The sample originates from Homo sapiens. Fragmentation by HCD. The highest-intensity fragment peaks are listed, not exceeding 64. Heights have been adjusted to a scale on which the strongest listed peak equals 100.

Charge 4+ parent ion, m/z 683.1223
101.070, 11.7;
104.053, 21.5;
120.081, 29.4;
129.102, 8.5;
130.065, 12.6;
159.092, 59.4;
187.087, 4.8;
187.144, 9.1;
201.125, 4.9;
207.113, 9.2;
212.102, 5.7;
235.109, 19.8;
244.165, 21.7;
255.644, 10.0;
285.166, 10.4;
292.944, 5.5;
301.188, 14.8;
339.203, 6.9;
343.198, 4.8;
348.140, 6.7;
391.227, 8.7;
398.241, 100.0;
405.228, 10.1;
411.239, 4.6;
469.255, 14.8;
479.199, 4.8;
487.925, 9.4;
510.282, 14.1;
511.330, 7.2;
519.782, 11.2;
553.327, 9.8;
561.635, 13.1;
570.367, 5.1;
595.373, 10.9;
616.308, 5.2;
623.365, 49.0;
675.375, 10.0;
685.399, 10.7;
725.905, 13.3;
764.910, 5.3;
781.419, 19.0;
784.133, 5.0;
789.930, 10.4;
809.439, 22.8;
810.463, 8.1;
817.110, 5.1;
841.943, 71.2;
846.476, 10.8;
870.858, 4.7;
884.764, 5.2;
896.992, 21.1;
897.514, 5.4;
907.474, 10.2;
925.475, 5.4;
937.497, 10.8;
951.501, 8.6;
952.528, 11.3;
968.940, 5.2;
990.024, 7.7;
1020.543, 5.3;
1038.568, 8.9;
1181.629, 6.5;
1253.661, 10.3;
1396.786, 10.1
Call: QRPQLWQTIQTQGHFQLQLPPGK
Estimated confidence: 99%
Also possible: n/a
Modifications: none
Formula: C124H193N37O33
Calculated monoisotopic mass: 2728.4562 Da
Error: +1.4 ppm
Bonds covered: 13 of 22
Protein: Thyroglobulin (TG, P01266)
Protein's organism: Homo sapiens
Neutral mass: 2728.460 Da
Fragment ions: 301.188 y3 +PGK, 398.241 y4 +P, 511.330 y5 +L, 675.375 y12++, 725.905 y13++ +T, 789.930 y14++ +Q, 846.476 y15++ +I, 896.992 y16++ +T, 285.166 b2 +QR, 510.282 b4 +PQ, 255.644 b4++, 623.365 b5 +L, 809.439 b6 +W, 405.228 b6++, 937.497 b7 +Q, 469.255 b7++, 1038.568 b8 +T, 519.782 b8++, 925.475 b15++, 129.102 y1-H2O, 781.419 y14-NH3++, 1020.543 b8-H2O, 101.070 a1, 595.373 a5, 339.203 PQL internal, 343.198 QTI internal, 120.081 immonium F, 159.092 immonium W